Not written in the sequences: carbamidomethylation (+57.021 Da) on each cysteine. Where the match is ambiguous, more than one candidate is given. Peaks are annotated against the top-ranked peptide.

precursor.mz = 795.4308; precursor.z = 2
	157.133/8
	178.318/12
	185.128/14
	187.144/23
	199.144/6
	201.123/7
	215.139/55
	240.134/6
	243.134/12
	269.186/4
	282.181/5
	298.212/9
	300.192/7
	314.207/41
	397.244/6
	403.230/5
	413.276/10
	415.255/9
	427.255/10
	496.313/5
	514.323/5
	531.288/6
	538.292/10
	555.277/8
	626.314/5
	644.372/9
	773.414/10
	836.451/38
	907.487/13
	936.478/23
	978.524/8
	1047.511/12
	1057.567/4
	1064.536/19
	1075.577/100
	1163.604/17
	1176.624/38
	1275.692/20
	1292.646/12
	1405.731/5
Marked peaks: a2 at 157.13, b2 at 185.13, b3 at 298.21, y3 at 403.23, b4 at 427.26, y4 at 531.29, y5 at 644.37, y6 at 773.41, y7 at 936.48, y8-NH3 at 1047.51, y8 at 1064.54, y9 at 1163.60, y10 at 1292.65, y11 at 1405.73
Leading candidate: ALLEVQYELQQQK
P(correct): 99%
Modified residues: none; Chemical formula: C71H116N18O23; Monoisotopic mass: 1588.8461 Da; Neutral mass: 1588.847 Da; Cleavage: one end was not made by the enzyme

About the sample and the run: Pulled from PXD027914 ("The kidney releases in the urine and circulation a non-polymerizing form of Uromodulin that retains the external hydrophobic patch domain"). Enzyme used for proteolysis: trypsin. Fragmentation mode: HCD.